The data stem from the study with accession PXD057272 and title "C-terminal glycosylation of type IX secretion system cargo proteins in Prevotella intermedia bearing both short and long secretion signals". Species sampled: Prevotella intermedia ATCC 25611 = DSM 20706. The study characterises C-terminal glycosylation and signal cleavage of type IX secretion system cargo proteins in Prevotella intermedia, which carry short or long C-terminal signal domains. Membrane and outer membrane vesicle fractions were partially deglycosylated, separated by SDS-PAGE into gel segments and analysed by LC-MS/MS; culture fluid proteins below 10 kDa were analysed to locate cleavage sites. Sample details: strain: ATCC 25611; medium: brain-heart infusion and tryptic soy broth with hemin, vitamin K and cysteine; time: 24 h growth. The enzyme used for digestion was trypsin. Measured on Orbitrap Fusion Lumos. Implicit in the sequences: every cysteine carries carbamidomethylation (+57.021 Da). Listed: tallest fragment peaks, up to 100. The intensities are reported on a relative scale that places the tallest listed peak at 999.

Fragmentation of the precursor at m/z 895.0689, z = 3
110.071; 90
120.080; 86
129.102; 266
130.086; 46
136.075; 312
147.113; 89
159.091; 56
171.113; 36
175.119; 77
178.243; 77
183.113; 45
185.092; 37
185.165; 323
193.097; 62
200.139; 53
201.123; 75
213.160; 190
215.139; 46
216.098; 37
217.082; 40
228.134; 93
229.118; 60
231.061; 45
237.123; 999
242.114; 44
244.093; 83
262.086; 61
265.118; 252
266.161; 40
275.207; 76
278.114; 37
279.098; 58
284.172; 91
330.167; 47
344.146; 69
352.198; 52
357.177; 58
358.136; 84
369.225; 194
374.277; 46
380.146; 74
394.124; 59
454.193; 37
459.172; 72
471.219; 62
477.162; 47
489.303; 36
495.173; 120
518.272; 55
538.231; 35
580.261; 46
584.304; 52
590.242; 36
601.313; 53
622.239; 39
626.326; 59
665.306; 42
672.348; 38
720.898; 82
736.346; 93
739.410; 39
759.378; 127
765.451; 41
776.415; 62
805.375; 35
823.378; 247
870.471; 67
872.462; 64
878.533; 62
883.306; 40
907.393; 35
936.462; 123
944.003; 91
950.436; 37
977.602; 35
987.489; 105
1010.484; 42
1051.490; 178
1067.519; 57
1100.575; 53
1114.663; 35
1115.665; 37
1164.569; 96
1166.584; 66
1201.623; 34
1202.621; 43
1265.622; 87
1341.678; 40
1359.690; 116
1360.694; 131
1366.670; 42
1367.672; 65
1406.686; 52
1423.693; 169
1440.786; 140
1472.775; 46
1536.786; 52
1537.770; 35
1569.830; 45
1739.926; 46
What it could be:
1) TYDDLDYNM[Oxidation]LGTTLDISAM[Oxidation]SFHK [99%]
Cleavages seen: 16 of 22
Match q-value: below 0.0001
Neutral mass: 2682.185 Da
Order not shown by the fragments: T1-Y2, L5-M9, S20-F21
Fragment matches:
a2: 237.123
immonium Y: 136.075
y1-H2O: 129.102
b2: 265.118
y7: 823.378
y9: 1051.490
y13: 1423.693
y13-CH4SO iso1: 1360.694
y7-CH4SO: 759.378
y8: 936.462
b4: 495.173
y13-CH4SO: 1359.690
y9-CH4SO: 987.489
y10: 1164.569
y6: 736.346
y2: 284.172
immonium H: 110.071
y1: 147.113
y11: 1265.622
immonium F: 120.080
internal IS: 201.123
b3: 380.146
internal DDLD: 459.172
internal DDL: 344.146
y12 iso1: 1367.672
y8-CH4SO: 872.462
internal NM[Oxidation]: 262.086
internal DL: 229.118
internal YDD: 394.124
internal YD: 279.098
y4: 518.272
y5-CH4SO: 601.313
y10-CH4SO: 1100.575
y14: 1536.786
b4-H2O: 477.162
internal TLD: 330.167
y14-CH4SO: 1472.775
internal TL: 215.139
y1-NH3: 130.086
internal IS-H2O: 183.113
internal DD: 231.061
y11-CH4SO iso1: 1202.621
y5: 665.306
y12: 1366.670
y2-H2O: 266.161
y6-CH4SO: 672.348
internal YN: 278.114
internal LG: 171.113
b5-H2O: 590.242
internal YNM[Oxidation]L: 538.231
y7-H2O: 805.375
y11-CH4SO: 1201.623